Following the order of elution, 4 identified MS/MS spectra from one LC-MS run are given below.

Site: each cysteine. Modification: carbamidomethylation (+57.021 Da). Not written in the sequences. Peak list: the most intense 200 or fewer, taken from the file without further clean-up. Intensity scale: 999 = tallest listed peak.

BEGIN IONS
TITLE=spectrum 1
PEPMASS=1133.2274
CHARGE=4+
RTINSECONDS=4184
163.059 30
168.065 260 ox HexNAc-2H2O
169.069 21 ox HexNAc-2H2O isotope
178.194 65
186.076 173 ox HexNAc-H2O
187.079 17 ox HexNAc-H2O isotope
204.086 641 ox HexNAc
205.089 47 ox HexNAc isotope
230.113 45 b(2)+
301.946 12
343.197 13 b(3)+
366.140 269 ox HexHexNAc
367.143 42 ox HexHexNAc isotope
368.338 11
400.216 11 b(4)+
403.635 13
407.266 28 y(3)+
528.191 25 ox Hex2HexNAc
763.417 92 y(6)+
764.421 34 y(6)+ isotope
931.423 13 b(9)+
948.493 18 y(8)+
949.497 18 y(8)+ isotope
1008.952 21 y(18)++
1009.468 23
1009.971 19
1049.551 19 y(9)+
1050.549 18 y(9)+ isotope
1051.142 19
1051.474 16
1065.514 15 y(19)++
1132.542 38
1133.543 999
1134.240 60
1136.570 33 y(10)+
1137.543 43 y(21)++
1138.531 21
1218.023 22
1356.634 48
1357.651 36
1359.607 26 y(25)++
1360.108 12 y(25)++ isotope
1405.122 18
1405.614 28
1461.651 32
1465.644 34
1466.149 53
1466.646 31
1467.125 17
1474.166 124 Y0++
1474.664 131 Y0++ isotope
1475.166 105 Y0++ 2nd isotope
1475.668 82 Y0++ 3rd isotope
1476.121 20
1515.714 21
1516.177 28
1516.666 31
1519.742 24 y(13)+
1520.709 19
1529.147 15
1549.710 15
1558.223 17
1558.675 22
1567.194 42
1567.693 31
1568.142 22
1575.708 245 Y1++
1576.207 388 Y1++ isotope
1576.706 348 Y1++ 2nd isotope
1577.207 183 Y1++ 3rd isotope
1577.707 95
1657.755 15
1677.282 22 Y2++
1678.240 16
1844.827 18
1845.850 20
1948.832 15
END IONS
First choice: TQLGN(HexNAc3Hex6)CSGIGDSTHYGYSTGQPCVFIK with an M+1 precursor
Chance of being right: 0.90
Could also be: n/a

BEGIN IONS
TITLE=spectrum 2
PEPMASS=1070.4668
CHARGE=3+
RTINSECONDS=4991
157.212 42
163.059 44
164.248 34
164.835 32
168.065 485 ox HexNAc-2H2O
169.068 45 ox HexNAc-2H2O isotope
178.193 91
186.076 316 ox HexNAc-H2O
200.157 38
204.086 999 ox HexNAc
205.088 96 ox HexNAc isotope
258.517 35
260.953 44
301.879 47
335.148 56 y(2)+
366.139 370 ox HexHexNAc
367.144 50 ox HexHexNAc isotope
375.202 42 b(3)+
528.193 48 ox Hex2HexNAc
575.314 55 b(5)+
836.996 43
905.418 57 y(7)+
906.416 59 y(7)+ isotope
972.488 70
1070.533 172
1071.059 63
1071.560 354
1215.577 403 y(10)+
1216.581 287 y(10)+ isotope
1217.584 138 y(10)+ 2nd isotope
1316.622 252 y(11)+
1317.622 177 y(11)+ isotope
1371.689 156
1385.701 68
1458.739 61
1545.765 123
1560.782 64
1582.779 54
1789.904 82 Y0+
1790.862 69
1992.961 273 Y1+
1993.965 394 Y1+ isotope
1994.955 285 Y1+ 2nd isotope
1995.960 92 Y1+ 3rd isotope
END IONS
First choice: FLN(HexNAc3Hex5)VTPNVEVNVECR
Chance of being right: 0.90
Could also be: n/a

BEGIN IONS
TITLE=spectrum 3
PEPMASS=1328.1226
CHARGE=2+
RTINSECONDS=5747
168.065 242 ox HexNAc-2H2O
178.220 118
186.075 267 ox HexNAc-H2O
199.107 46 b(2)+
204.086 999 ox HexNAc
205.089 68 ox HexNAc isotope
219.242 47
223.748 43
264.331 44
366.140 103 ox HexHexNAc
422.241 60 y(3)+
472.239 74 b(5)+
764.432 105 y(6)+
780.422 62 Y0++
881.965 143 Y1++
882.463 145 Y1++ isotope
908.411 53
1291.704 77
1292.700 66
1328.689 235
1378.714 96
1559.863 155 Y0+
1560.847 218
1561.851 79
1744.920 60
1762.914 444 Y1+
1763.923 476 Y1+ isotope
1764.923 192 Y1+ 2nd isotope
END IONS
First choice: TPSVSPN(HexNAc3Hex3)ITQLFQK
Chance of being right: 0.90
Could also be: n/a

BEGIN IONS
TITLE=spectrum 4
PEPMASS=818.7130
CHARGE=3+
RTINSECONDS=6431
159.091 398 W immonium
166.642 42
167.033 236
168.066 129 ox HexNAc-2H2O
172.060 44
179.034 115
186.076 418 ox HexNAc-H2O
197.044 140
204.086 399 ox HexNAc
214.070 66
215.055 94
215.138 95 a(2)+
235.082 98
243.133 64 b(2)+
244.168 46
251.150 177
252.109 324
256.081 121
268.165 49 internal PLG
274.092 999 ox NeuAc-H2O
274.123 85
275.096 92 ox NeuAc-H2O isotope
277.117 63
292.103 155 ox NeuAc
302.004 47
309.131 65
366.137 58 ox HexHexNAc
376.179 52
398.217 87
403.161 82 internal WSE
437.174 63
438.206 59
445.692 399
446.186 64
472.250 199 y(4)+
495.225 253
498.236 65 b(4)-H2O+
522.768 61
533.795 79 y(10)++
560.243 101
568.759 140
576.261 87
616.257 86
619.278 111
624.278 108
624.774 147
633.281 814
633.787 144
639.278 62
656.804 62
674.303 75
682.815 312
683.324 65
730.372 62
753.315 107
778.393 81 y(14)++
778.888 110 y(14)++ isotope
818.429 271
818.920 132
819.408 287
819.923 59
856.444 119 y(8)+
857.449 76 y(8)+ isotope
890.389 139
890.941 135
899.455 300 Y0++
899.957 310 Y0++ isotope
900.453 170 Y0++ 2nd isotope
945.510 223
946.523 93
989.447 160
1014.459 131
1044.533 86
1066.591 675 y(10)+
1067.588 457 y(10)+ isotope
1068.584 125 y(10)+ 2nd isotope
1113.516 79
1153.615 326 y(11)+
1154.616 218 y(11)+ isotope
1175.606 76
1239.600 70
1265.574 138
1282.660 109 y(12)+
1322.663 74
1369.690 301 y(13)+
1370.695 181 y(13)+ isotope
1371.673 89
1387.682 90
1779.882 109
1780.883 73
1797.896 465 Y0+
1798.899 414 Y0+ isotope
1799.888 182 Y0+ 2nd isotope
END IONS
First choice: ELWSESPLGDLVSTHK and O-linked sugar of composition HexNAc1Hex1NeuAc1 (+656.228 Da), position not fixed by the fragments
Chance of being right: 0.90
Could also be: n/a

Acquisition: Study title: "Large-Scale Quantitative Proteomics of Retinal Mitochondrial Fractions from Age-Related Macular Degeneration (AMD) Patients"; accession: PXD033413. Sample from Homo sapiens. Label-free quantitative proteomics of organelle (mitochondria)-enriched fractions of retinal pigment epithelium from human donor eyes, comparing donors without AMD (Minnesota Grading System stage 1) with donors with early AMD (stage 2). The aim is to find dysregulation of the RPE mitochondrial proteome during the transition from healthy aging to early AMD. Recorded for this sample: material: retinal pigment epithelium, organelle-enriched fraction; clinical group: early AMD (Minnesota Grading System stage 2). Proteolysis: trypsin. MS used: Orbitrap Fusion Lumos.